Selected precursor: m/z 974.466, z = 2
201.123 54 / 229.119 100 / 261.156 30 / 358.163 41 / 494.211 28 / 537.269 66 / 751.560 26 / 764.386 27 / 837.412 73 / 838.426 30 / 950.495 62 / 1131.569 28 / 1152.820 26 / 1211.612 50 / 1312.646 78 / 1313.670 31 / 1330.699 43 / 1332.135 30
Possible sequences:
1) VEEFMTNFISNVFENK [99%]
Modifications: none
Matched intensity: 71%
Precursor neutral mass: 1946.917 Da
Ion assignments: b2 229.119, y11 1312.646, y7 837.412, y4 537.269, y8 950.495, a2 201.123, y10 1211.612, b3 358.163, y2 261.156, int. FMTN 494.211

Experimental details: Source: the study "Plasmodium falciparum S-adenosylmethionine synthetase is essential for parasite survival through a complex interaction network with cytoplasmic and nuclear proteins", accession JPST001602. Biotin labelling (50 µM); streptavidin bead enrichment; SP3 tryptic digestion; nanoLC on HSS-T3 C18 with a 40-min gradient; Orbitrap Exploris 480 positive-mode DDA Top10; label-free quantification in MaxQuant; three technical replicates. The sample: organism: Plasmodium falciparum; strain: NF54; extract: streptavidin pull-down of biotinylated proteins; method: nanoLC-MS/MS Orbitrap Exploris 480 DDA positive mode. The digestion used trypsin. The spectra were recorded with HCD fragmentation.